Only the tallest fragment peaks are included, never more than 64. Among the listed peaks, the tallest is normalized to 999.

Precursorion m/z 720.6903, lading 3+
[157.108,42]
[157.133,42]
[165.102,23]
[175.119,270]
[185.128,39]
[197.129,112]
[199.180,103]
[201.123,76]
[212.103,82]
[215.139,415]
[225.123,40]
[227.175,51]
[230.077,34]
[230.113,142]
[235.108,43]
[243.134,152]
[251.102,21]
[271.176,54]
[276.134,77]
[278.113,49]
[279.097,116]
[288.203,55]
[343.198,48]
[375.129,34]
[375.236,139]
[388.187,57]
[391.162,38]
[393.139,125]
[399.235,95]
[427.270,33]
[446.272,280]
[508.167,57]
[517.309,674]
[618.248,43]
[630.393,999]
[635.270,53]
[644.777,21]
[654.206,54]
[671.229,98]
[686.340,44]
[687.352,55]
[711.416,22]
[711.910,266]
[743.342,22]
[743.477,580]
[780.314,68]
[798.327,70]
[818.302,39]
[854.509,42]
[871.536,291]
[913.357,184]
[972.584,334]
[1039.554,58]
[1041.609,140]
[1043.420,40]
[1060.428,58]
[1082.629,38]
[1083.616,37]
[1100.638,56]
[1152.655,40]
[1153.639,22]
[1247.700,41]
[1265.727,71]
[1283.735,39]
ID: EIYDNYDFQTQILAASIR
How sure: 99%
PTMs: none
Monoisotopic mass: 2159.0535 Da
Mass error: -2.0 ppm
Intensity explained: 82%
Cleavages seen: 14 of 17
From protein: Probable transaldolase (tal, A1B4Z2)
Protein positions: 149-166
Species: Paracoccus denitrificans
Order not shown by the fragments: E1-I2, Y3-N5
What each peak is:
- y1-H2O, 157.108
- internal-LA-CO, 157.133
- y1, 175.119
- internal-LA, 185.128
- internal-IL-CO, 199.180
- internal-SI, 201.123
- internal-QT-H2O, 212.103
- a2, 215.139
- b2-H2O, 225.123
- internal-IL, 227.175
- internal-DN, 230.077
- internal-QT, 230.113
- b2, 243.134
- internal-YD-CO, 251.102
- y2-NH3, 271.176
- internal-FQ, 276.134
- internal-NY, 278.113
- internal-YD, 279.097
- y2, 288.203
- internal-TQI, 343.198
- y3, 375.236
- b3-H2O, 388.187
- internal-DFQ, 391.162
- internal-YDN, 393.139
- y8-H2O++, 427.270
- y4, 446.272
- internal-DNYD, 508.167
- y5, 517.309
- y6, 630.393
- b5, 635.270
- y7, 743.477
- b6-H2O, 780.314
- b6, 798.327
- y8-NH3, 854.509
- y8, 871.536
- b7, 913.357
- y9, 972.584
- b8, 1060.428
- y10-H2O, 1082.629
- y10-NH3, 1083.616
- y10, 1100.638
- y11, 1247.700
Another precursor seems to contribute: RIEPEVMIALLR [z=2] - b3 399.235, b9 1039.554, y9 1041.609, b11 1265.727, y11 1283.735

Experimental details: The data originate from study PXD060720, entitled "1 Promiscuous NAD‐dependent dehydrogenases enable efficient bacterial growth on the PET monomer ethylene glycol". Sampled organism(s): Paracoccus denitrificans SD1. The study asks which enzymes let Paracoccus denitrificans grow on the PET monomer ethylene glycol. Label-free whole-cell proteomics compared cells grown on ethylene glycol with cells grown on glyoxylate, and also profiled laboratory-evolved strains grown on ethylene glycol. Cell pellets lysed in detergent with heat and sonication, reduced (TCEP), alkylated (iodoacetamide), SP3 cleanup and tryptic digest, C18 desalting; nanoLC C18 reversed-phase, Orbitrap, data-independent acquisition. Conditions of this sample: material: cells. Enzyme used for proteolysis: trypsin. Fragment spectra were generated by HCD and measured on Orbitrap Exploris 480.